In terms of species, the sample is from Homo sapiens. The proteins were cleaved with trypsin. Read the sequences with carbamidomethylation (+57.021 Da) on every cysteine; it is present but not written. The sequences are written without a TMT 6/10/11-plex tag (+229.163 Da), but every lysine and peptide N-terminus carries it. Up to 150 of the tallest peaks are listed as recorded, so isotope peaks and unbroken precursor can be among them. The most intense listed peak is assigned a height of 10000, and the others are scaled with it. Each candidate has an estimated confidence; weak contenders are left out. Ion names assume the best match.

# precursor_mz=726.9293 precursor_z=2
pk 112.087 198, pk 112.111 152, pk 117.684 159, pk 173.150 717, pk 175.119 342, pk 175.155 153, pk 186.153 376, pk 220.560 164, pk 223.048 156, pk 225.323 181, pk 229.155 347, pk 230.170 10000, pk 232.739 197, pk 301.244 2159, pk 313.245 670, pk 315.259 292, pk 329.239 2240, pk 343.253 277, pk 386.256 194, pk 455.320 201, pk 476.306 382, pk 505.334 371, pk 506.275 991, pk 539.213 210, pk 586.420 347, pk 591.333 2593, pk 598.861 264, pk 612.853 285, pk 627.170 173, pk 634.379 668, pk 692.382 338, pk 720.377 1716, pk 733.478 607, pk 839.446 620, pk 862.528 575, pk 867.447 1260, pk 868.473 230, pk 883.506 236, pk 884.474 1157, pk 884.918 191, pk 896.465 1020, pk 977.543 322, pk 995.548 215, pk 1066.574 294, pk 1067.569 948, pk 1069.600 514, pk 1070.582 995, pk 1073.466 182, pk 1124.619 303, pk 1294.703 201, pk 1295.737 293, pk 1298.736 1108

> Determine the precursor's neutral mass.
1451.844 Da, where the mass equals 2 times (m/z − 1.00728).

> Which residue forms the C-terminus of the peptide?
L/I = leucine or isoleucine.

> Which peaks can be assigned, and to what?
y2: 229.155
y3: 586.420
y4: 733.478
y5: 862.528
y6: 977.543
y7: 1124.619
b1: 329.239
b2: 476.306
b3: 591.333
b4: 720.377
b5: 867.447
b6^2: 612.853
a1: 301.244
a4: 692.382
a5: 839.446
int(FDEF): 539.213
int(EFK): 634.379
intact tag: 230.170

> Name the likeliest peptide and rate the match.
VFDEFKPL, 99%

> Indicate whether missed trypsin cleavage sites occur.
Zero missed sites.

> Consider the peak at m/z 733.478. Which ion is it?
m/z 733.478 corresponds to y4, i.e. the last 4 residues (FKPL), charge 1+.

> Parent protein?
Albumin (ALB, P02768), residues 397 to 404.